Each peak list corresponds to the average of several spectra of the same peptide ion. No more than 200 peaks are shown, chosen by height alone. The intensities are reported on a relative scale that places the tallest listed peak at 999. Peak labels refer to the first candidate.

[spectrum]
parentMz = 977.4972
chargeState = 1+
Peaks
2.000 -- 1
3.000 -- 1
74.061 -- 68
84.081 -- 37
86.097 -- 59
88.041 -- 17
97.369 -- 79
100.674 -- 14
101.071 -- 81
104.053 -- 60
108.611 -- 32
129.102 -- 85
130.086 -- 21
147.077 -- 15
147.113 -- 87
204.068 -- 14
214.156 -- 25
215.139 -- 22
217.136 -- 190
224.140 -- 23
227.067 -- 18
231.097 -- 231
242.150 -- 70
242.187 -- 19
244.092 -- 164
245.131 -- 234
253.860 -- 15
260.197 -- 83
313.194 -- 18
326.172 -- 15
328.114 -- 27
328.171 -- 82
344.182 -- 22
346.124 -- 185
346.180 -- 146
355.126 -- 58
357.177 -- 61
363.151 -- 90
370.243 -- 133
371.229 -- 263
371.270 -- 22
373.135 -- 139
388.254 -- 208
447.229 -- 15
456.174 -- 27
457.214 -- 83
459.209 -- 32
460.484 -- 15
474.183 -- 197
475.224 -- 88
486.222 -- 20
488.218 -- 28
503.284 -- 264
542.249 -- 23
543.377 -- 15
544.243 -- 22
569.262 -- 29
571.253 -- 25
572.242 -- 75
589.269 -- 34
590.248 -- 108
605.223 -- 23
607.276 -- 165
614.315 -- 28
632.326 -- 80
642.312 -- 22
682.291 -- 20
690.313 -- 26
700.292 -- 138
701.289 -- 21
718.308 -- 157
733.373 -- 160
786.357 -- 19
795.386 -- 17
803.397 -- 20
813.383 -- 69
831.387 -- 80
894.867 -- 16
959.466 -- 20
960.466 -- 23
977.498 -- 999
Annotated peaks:
* 147.11 = y1 +K
* 260.20 = y2 +I
* 388.25 = y3 +Q
* 503.28 = y4 +D
* 632.33 = y5 +E
* 733.37 = y6 +T
* 245.13 = b2 +ML
* 346.18 = b3 +T
* 475.22 = b4 +E
* 590.25 = b5 +D
* 718.31 = b6 +Q
* 831.39 = b7 +I
* 129.10 = y1-H2O
* 242.19 = y2-H2O
* 370.24 = y3-H2O
* 614.32 = y5-H2O
* 457.21 = b4-H2O
* 572.24 = b5-H2O
* 700.29 = b6-H2O
* 813.38 = b7-H2O
* 217.14 = a2
* 447.23 = a4
* 690.31 = a6
* 803.40 = a7
* 960.47 = precursor-NH3
* 977.50 = precursor
* 214.16 = int QI-CO
* 215.14 = int LT
* 231.10 = int TE
* 242.15 = int QI
* 244.09 = int DQ
* 326.17 = int LTE-H2O
* 328.11 = int TED-H2O
* 344.18 = int LTE
* 346.12 = int TED
* 355.13 = int EDQ-H2O
* 357.18 = int DQI
* 373.14 = int EDQ
* 459.21 = int LTED
* 474.18 = int TEDQ
* 486.22 = int EDQI
* 74.06 = imm. T
* 84.08 = imm. K-NH3
* 86.10 = imm. L/I
* 88.04 = imm. D
* 101.07 = imm. Q
* 104.05 = imm. M
* 701.29 = b6-H2O 13C
Hits:
- MLTEDQIK - high, 99%
PTMs: none | Elemental formula: C41H72N10O15S | Calculated monoisotopic mass: 976.4899 Da | Intensity explained: 81% | Cleavages seen: 6 of 7 | Taxon: Escherichia coli

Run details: The sample material stems from Escherichia coli. Ions fragmented via HCD.